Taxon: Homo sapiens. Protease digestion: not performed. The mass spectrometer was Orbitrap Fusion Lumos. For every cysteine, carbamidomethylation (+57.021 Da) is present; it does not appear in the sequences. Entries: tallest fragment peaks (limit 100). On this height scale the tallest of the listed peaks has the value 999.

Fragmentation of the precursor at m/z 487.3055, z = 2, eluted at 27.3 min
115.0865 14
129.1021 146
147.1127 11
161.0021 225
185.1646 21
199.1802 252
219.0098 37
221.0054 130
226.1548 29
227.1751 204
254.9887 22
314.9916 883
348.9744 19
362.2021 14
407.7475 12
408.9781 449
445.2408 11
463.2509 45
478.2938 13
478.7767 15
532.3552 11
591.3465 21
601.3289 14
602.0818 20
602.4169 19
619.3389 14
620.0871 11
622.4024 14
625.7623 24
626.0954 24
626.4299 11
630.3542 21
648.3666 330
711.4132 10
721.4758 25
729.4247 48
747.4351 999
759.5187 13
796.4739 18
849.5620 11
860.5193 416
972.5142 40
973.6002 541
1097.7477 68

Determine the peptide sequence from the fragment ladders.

The precursor has m/z 487.3055 and charge 2+, which gives a neutral mass of 972.596 Da.

The y ladder begins at 19.018 (water plus a proton) and is read from the C-terminus:
y1 147.1127: +128.0949 = K
y(n) 362.2021: +215.0894 = a gap that fits N + T, or Q + S (order open)
y(n) 463.2509: +101.0488 = T
y(n) 591.3465: +128.0956 = K
y(n) 648.3666: +57.0201 = G
y(n) 747.4351: +99.0685 = V
y(n) 860.5193: +113.0842 = L/I
Subtract the last y ion from the whole peptide (MH+): 113.08 = L/I

So far the sequence reads LLVGKT{215.0894}K, with masses in place of the unread parts. L = Leu or Ile.

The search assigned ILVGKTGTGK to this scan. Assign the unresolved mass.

- GTG: calculated 215.091, observed 215.0894
Calculated mass 972.597 Da; observed 972.596 Da.

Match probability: 99%
Identified fragments:
  129.1021 y1-H2O
  147.1127 y1
  199.1802 a2
  227.1751 b2
  362.2021 y4
  445.2408 y5-H2O
  463.2509 y5
  591.3465 y6
  630.3542 y7-H2O
  648.3666 y7
  729.4247 y8-H2O
  747.4351 y8
  860.5193 y9
  973.6002 precursor